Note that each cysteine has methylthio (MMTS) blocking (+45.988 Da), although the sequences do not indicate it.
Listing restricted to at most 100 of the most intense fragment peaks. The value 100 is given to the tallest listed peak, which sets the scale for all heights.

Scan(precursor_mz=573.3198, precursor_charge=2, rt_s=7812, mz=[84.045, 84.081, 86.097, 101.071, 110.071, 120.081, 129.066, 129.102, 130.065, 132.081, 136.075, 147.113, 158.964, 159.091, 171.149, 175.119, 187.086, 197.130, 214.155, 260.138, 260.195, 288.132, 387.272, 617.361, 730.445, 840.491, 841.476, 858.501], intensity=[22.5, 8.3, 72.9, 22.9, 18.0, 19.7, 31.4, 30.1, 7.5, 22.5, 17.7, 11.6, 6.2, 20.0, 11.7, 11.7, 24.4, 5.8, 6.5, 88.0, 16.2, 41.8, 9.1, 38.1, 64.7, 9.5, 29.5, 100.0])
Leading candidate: TWQLTELVR (prob. 0.99)
Mods: none
Chemical formula: C52H84N14O15
Calculated monoisotopic mass: 1144.6241 Da
Error: +0.9 ppm
Matched intensity: 69%
Bond coverage: 5 of 8
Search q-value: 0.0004
From protein: Exocyst complex component SEC3 (SEC3, P33332)
Position in protein: 169-177
Species: Saccharomyces cerevisiae
Measured neutral mass: 1144.625 Da
Peak annotations:
- 84.05: imm(E-18)
- 86.10: imm(L/I)
- 101.07: imm(Q)
- 159.09: imm(W)
- 175.12: y1
- 260.14: a2
- 288.13: b2
- 387.27: y3
- 617.36: y5
- 730.45: y6
- 840.49: y7-18
- 841.48: y7-17
- 858.50: y7

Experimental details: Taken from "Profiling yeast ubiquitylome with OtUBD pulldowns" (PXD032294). The sample was sourced from Saccharomyces cerevisiae. Experimental condition: material: whole cell lysate, affinity pulldown eluate; medium: YPD; time: mid-exponential phase. Digestion of the proteins employed trypsin. Tandem mass spectra were obtained on Q Exactive.